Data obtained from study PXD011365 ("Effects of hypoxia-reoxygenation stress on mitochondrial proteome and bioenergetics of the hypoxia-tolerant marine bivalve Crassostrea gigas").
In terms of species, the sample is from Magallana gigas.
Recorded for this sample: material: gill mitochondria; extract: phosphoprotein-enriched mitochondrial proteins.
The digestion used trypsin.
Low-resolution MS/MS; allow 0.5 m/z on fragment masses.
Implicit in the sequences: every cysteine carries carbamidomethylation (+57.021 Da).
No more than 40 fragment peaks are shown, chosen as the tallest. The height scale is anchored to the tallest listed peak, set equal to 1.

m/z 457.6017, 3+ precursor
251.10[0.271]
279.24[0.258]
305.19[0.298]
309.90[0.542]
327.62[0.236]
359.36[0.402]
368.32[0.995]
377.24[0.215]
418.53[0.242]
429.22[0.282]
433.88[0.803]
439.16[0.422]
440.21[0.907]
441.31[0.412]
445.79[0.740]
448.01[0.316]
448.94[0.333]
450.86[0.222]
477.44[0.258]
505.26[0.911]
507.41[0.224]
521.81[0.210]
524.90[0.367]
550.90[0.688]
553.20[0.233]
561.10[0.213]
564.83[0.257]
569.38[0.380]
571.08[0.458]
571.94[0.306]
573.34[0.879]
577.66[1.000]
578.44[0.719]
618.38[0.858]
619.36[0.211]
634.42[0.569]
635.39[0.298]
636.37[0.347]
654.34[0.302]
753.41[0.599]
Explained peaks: 305.19 -> y3, 327.62 -> b7²⁺, 359.36 -> y7²⁺, 368.32 -> b8-H2O²⁺, 377.24 -> b8²⁺, 433.88 -> b9²⁺, 440.21 -> b5, 477.44 -> b10²⁺, 505.26 -> y5, 521.81 -> y10-H2O²⁺, 553.20 -> b6, 569.38 -> b12²⁺, 618.38 -> y6, 619.36 -> y6 iso1, 636.37 -> y13²⁺, 654.34 -> b7, 753.41 -> b8
Peptide call: VPGGEITVLSLASK 99%
Formula: C61H107N15O20 | Calculated monoisotopic mass: 1369.7817 Da | Error: +1.2 ppm | Backbone bonds with an ion: 9 of 13 | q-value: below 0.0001 | Measured neutral mass: 1369.783 Da | Residues the ladder does not order: P2-E5, S13-K14